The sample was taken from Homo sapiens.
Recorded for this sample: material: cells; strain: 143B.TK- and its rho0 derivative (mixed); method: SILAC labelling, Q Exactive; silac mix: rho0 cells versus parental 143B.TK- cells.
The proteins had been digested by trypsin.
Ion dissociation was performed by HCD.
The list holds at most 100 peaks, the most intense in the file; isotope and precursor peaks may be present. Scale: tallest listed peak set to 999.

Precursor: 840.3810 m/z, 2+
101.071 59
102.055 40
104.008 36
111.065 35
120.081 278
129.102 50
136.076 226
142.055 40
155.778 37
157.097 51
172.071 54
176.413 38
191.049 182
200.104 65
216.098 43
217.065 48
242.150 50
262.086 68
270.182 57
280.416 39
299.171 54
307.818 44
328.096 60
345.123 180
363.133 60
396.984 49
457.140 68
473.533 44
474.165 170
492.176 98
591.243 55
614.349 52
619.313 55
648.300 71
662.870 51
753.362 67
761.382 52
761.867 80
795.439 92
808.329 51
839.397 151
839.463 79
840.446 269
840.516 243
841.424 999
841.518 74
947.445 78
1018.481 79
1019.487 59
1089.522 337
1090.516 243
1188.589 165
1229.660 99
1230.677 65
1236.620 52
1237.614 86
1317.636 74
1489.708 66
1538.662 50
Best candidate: (carb)-M(ox)ATEVAADALGEEWK
Assignment confidence: high
Modified residues: carbamylation on the N-terminus and oxidation on M1; Formula: C71H110N18O27S; Monoisotopic mass: 1678.7509 Da; Mass error: -2.0 ppm; Intensity explained: 35%; Bonds covered: 9 of 14; Neutral mass: 1678.747 Da
Labelled peaks:
y10: 1089.522
y10 13C: 1090.516
b1: 191.049
b3-H2O: 345.123
b4-H2O: 474.165
y11: 1188.589
b4: 492.176
y9: 1018.481
y8: 947.445
y12: 1317.636
y5: 648.300
b2: 262.086
y14: 1489.708
b3: 363.133
y9 13C: 1019.487
b5: 591.243
y6: 761.382
int. VAA: 242.150
y1-H2O: 129.102
E immonium: 102.055